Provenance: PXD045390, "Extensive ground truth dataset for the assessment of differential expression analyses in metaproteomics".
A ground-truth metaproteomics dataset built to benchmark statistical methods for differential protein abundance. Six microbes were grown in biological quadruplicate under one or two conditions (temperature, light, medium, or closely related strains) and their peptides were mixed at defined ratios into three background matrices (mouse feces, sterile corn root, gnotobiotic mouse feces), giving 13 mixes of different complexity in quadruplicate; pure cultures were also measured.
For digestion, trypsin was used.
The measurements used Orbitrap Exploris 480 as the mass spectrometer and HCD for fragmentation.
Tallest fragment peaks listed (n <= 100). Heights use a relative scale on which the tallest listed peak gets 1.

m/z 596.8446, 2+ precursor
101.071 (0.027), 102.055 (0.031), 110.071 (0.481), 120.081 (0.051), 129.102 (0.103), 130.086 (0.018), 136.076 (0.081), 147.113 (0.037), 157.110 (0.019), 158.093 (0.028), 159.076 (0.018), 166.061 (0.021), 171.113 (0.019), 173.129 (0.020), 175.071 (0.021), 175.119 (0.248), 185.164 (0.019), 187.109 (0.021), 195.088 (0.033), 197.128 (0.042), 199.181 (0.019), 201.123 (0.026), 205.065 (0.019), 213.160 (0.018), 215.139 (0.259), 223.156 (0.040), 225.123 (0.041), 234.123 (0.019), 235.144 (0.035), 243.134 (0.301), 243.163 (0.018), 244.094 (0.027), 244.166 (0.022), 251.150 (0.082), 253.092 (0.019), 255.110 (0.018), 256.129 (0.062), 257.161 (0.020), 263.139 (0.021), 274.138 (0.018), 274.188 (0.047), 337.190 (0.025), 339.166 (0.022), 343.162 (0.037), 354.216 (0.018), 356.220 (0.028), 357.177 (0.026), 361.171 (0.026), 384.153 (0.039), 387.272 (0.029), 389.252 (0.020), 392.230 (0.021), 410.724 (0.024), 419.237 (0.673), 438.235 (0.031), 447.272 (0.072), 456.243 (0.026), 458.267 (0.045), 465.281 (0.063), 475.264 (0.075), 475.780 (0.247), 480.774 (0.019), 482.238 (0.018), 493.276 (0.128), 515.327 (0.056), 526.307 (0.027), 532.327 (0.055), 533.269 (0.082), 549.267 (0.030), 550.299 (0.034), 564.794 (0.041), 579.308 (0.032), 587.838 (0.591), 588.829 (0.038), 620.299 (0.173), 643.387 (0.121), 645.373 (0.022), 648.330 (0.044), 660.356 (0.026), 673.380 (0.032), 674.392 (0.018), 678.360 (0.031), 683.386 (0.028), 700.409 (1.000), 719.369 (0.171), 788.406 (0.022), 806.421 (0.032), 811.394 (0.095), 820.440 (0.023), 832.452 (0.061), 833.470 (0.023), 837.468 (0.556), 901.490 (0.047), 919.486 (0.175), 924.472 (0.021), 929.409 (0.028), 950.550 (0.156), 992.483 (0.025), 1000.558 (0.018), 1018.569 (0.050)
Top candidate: ELLHGQQLVR
Est. probability: 99%
Modifications: none
Calculated mass: 1191.6724 Da
Explained intensity: 73%
Bonds covered: 9 of 9
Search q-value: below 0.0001
Order not shown by the fragments: none
Identified fragments: 101.071: imm(Q) | 102.055: a1 | 110.071: imm(H) | 157.110: y1-H2O | 158.093: y1-NH3 | 175.119: y1 | 185.164: internal LV-CO | 195.088: internal HG | 213.160: internal LV | 215.139: a2 | 223.156: internal LH-CO | 225.123: b2-H2O | 243.134: b2 | 251.150: internal LH | 257.161: y2-NH3 | 274.188: y2 | 356.220: b3 | 387.272: y3 | 410.724: y7-NH3++ | 419.237: y7++ | 465.281: a4 | 475.264: b4-H2O | 475.780: y8++ | 493.276: b4 | 515.327: y4 | 532.327: y9++ | 550.299: b5 | 587.838: precursor-H2O++ | 643.387: y5 | 678.360: b6 | 683.386: y6-NH3 | 700.409: y6 | 788.406: b7-H2O | 806.421: b7 | 820.440: y7-NH3 | 837.468: y7 | 901.490: b8-H2O | 919.486: b8 | 950.550: y8 | 1000.558: b9-H2O | 1018.569: b9
Further peaks fit a co-eluting peptide: SSVSLVSGETAR (2+), giving 175.071: b2 | 274.138: b3 | 361.171: b4 | 533.269: y5 | 620.299: y6 | 660.356: b7 | 719.369: y7 | 832.452: y8